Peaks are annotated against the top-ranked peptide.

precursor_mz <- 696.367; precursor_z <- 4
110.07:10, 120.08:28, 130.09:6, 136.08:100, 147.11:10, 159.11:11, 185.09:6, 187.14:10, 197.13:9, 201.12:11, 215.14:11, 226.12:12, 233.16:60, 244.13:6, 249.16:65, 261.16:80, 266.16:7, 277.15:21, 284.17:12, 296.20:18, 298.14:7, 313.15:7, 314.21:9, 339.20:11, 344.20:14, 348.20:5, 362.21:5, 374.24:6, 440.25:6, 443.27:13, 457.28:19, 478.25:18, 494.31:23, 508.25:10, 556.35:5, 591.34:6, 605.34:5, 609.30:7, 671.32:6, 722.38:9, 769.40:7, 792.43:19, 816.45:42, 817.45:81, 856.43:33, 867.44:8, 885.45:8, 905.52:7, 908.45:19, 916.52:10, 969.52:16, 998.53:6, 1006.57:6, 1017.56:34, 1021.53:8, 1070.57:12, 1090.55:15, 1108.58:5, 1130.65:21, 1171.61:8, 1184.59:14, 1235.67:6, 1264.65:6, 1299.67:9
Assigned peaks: y1+ +K = 147.11; y2+ +H = 284.17; y4+ +PL = 494.31; y6+ +M(ox)Q = 769.40; y7+ +S = 856.43; y8+ +I = 969.52; y9+ +T = 1070.57; y10+ +T = 1171.61; y12+ +GA = 1299.67; b2+ +YL = 277.15; b8+ = 885.45; b9+ +I = 998.53; b11+ +AD = 1184.59; y1-NH3+ = 130.09; y2-H2O+ = 266.16; y5-NH3+ = 605.34; y8-CH4SO+ = 905.52; y9-CH4SO+ = 1006.57; y12-CH4SO+ = 1235.67; b8-H2O+ = 867.44; a2+ = 249.16; internal-SVG-H2O = 226.12; internal-SVG = 244.13; internal-QPL = 339.20; immonium H = 110.07; immonium Y = 136.08
Peptide: YLAADHLTIADLSVGATTISM(ox)QPLHK (confidence 0.99)
PTMs: oxidation on M21
Elemental formula: C123H200N32O39S
Calculated mass: 2781.4371 Da
Share of listed intensity explained: 39%
Bond coverage: 13 of 25
Measured neutral mass: 2781.439 Da
Stretches of unproven order: Y1-L2, A3-T8, A10-D11, L12-V14, G15-A16, M21-Q22, P23-L24

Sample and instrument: Organisms in this study: Spodoptera frugiperda and Trichoplusia ni. Conditions of this sample: strain: Sf21; material: cells; extract: tryptic peptides, high pH reversed-phase prefractionated; method: MaxQuant Andromeda peak list, HCD FTMS. The protein sample was treated with trypsin for digestion. The peak lists were processed by MaxQuant, which moves fragments of known charge to their 1+ m/z.